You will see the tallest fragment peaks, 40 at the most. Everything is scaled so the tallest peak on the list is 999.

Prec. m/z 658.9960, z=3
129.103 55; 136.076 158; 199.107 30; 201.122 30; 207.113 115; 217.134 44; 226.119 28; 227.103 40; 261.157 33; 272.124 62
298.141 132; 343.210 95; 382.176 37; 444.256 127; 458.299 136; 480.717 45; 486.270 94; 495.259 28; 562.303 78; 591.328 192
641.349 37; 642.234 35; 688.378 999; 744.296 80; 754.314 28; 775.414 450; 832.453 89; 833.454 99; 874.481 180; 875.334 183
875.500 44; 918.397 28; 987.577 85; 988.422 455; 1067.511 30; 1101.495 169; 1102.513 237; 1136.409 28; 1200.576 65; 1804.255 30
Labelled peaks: 136.08: imm Y, 199.11: int(TP), 207.11: a2, 343.21: y3, 444.26: y4, 591.33: y5, 688.38: y6, 744.30: b6, 775.41: y7, 874.48: y8, 875.33: b7, 987.58: y9, 988.42: b8, 1101.50: b9, 1200.58: b10
Interpretation: AYENEHMLIVSPFTPAR (very strong, 99%)
Modified residues: none
Molecular formula: C89H135N23O26S
Calculated mass: 1973.9669 Da
Mass error: -0.4 ppm
Intensity explained: 69%
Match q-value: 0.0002
Precursor neutral mass: 1973.966 Da
Residues the ladder does not order: A1-H6, P15-R17

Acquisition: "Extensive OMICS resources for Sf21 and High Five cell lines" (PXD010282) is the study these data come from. Species in the dataset: Spodoptera frugiperda and Trichoplusia ni. The sample: strain: High Five; material: cells; extract: tryptic peptides, high pH reversed-phase prefractionated; method: MaxQuant Andromeda peak list, HCD FTMS. Proteins were subjected to digestion with trypsin. Peaks come from MaxQuant's processed lists, in which most multiply charged fragments are given as 1+.